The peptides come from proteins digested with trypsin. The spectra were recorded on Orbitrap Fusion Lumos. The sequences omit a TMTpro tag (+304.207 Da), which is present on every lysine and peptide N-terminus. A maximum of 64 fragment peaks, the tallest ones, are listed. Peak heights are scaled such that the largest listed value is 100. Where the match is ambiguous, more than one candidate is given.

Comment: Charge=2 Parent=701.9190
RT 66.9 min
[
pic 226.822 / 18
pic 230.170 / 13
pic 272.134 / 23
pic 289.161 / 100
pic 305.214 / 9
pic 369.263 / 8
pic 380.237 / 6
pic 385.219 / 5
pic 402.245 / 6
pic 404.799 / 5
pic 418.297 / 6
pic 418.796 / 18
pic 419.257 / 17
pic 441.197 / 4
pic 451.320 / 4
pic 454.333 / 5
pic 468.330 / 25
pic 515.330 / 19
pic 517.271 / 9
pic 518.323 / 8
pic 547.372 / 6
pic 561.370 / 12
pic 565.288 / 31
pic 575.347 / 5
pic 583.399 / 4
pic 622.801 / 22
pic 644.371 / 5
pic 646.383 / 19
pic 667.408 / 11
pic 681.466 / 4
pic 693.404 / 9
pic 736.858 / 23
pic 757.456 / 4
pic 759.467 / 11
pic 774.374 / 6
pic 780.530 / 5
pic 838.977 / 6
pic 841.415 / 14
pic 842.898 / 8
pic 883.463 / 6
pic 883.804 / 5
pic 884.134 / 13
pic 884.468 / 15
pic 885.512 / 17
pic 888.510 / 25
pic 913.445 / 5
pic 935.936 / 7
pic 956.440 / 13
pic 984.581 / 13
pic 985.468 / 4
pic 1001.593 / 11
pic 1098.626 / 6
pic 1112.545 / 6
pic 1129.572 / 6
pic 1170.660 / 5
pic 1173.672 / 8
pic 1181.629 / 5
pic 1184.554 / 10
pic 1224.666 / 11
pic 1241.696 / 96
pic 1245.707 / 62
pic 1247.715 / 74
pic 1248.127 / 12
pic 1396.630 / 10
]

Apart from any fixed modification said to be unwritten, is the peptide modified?
None to report.

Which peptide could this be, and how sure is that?
NVGAIEIIGGR
Posterior probability: 0.99

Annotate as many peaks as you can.
* 272.134 = y3-NH3
* 289.161 = y3
* 305.214 = whole tag
* 385.219 = y4-NH3
* 402.245 = y4
* 419.257 = b1
* 515.330 = y5
* 518.323 = b2
* 575.347 = b3
* 644.371 = y6
* 646.383 = b4
* 693.404 = parent-NH3^2
* 757.456 = y7
* 759.467 = b5
* 885.512 = y9
* 888.510 = b6
* 984.581 = y10
* 1001.593 = b7

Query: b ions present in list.
b1, b2, b3, b4, b5, b6 and b7.

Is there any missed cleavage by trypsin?
Missed cleavages: none.

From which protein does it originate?
Efflux transporter (nolG, Q6MIU0), residues 170 to 180.

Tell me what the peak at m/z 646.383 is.
m/z 646.383 is labelled b4, which refers to the first 4 residues (NVGA), charge 1+.